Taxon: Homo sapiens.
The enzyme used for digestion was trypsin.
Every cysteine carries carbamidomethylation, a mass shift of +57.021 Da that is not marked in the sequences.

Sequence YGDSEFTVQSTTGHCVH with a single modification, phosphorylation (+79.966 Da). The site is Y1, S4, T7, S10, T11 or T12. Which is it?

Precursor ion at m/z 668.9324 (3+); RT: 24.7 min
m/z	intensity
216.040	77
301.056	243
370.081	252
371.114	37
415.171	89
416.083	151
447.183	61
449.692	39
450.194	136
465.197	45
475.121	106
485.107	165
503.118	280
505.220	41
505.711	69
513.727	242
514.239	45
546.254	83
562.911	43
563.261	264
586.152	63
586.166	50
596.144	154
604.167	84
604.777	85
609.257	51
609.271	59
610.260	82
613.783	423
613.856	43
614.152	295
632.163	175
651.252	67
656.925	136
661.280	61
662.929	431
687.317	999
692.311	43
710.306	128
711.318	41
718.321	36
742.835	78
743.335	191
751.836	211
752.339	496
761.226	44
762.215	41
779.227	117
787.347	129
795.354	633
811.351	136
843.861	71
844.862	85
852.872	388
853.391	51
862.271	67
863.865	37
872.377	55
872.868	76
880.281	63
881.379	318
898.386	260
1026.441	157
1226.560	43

Answer: Y1 (Y(+79.97)GDSEFTVQSTTGHCVH). ion(s): b2 at 301.056, y14^2 at 795.354 and y15^2 at 852.872 | fits: Y1 | does not fit: S4. The site that agrees with y11^2 at 613.783, y12^2 at 687.317 and y14^2 at 795.354 is Y1 and not T7. The assignment to Y1 agrees with y11^2 at 613.783, y12^2 at 687.317 and y14^2 at 795.354, while the assignment to S10 does not.

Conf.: 99%
Ions assigned: 216.04 [a1] | 301.06 [b2] | 415.17 [y3] | 416.08 [b3] | 449.69 [y8^2] | 465.20 [internal SEFT] | 475.12 [a4] | 485.11 [b4-H2O] | 503.12 [b4] | 513.73 [y9^2] | 563.26 [y10^2] | 604.17 [a5] | 604.78 [y11-H2O^2] | 609.26 [y5] | 613.78 [y11^2] | 614.15 [b5-H2O] | 632.16 [b5] | 662.93 [precursor-H2O^3] | 687.32 [y12^2] | 710.31 [y6] | 742.84 [y13-H2O^2] | 743.34 [y13-NH3^2] | 751.84 [y13^2] | 761.23 [b6-H2O] | 779.23 [b6] | 795.35 [y14^2] | 811.35 [y7] | 843.86 [y15-H2O^2] | 852.87 [y15^2] | 862.27 [b7-H2O] | 872.38 [y16-H2O^2] | 872.87 [y16-NH3^2] | 880.28 [b7] | 881.38 [y16^2] | 898.39 [y8] | 1026.44 [y9] | 1226.56 [y11]